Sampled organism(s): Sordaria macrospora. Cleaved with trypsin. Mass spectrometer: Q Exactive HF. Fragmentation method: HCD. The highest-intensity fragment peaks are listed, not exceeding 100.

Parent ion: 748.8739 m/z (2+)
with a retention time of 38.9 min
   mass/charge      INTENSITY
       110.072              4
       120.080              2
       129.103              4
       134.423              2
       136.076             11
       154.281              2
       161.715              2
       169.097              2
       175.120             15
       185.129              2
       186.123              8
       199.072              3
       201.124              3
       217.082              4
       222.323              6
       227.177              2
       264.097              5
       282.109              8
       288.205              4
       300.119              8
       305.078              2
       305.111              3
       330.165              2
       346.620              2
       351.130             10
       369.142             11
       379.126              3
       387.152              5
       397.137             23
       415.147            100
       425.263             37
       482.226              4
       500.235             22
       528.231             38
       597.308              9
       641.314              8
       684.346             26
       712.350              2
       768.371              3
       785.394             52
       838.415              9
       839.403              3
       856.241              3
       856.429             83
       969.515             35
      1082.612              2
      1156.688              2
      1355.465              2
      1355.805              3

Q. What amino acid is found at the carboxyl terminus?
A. Arginine (R).

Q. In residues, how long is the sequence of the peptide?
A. It contains 14 residues.

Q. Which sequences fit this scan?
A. (-17.03)-QSTDLLATSGDHLR
Probability: 99%

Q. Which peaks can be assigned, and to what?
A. imm(H) 110.072 | y1+ 175.120 | LA internal 185.129 | b2+ 199.072 | TD internal 217.082 | LL internal 227.177 | b3-H2O+ 282.109 | y2+ 288.205 | b3+ 300.119 | TDL internal 330.165 | a4+ 387.152 | b4-H2O+ 397.137 | b4+ 415.147 | y3+ 425.263 | a5+ 500.235 | b5+ 528.231 | y5+ 597.308 | b6+ 641.314 | y6+ 684.346 | b7+ 712.350 | y7-NH3+ 768.371 | y7+ 785.394 | y8-H2O+ 838.415 | y8-NH3+ 839.403 | y8+ 856.429 | y9+ 969.515 | y10+ 1082.612

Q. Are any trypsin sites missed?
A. Count: 0.

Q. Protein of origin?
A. Uncharacterized protein (SMACR_07427, A0A8S8ZP71), residues 290 to 303.